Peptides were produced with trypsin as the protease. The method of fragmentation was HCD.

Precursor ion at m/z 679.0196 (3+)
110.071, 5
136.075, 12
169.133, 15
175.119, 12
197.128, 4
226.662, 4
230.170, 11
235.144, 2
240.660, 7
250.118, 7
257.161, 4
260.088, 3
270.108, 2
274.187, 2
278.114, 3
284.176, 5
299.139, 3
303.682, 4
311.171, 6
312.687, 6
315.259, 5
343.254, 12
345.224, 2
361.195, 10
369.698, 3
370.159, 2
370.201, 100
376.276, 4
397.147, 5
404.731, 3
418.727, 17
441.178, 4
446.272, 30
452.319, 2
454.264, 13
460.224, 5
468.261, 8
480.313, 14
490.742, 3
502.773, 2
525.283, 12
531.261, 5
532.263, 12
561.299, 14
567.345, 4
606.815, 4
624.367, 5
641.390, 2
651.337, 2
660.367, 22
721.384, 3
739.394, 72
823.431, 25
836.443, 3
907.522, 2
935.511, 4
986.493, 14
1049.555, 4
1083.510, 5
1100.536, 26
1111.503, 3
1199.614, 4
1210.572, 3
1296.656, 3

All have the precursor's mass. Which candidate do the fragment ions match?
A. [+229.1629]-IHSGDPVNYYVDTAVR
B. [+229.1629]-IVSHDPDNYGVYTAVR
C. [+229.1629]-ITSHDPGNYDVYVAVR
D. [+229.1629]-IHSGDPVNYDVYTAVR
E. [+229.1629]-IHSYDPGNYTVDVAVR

A ([+229.1629]-IHSGDPVNYYVDTAVR). Ion types: b and y; matched: 27 for A, 5 for B, 4 for C, 25 for D and 8 for E.

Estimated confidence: 0.99
Assigned peaks: 175.119 -> y1; 274.187 -> y2; 345.224 -> y3; 446.272 -> y4; 561.299 -> y5; 660.367 -> y6; 823.431 -> y7; 986.493 -> y8; 1100.536 -> y9; 1199.614 -> y10; 1296.656 -> y11; 343.254 -> b1; 480.313 -> b2; 240.660 -> b2++; 567.345 -> b3; 284.176 -> b3++; 624.367 -> b4; 312.687 -> b4++; 739.394 -> b5; 370.201 -> b5++; 836.443 -> b6; 418.727 -> b6++; 935.511 -> b7; 468.261 -> b7++; 1049.555 -> b8; 525.283 -> b8++; 606.815 -> b9++; 257.161 -> y2-NH3; 1083.510 -> y9-NH3; 303.682 -> b4-H2O++; 721.384 -> b5-H2O; 361.195 -> b5-H2O++; 315.259 -> a1; 452.319 -> a2; 907.522 -> a7; 169.133 -> internal PV-CO; 197.128 -> internal PV; 250.118 -> internal NY-CO; 260.088 -> internal SGD; 270.108 -> internal GDP; 278.114 -> internal NY; 311.171 -> internal PVN; 397.147 -> internal HSGD; 441.178 -> internal NYY; 110.071 -> immonium H; 136.075 -> immonium Y; 230.170 -> tag ion